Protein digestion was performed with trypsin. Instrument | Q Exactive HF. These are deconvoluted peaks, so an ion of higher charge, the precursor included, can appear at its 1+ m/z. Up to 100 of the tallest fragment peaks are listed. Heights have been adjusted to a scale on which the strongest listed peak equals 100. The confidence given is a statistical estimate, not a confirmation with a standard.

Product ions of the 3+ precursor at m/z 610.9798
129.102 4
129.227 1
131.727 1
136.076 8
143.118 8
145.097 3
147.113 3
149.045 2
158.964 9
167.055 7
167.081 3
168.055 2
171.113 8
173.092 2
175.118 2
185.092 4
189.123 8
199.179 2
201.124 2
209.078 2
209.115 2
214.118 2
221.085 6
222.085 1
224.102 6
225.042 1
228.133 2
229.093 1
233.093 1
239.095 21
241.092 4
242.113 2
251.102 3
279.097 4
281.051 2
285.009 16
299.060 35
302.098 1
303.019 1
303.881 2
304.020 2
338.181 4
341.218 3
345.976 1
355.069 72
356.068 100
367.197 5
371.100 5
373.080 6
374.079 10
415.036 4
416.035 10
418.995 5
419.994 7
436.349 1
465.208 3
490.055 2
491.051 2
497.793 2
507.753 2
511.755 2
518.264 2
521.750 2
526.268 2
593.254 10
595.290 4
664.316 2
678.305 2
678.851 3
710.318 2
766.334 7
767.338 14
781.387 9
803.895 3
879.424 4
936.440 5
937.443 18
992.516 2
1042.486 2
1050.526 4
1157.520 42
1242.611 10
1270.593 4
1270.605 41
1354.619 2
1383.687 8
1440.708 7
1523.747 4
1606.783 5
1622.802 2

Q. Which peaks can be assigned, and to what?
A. 136.076 Imm-Y, 171.113 y2-H2O, 189.123 y2, 251.102 a2, 279.097 b2, 465.208 b8²⁺, 521.750 b9²⁺, 678.305 b6, 1042.486 b9, 1157.520 b10, 1242.611 a11, 1270.605 b11, 1383.687 b12, 1440.708 b13, 1523.747 b14-H2O

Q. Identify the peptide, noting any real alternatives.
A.
1) YDGDKVHNIDIIGTTAV, high

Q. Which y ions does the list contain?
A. y2.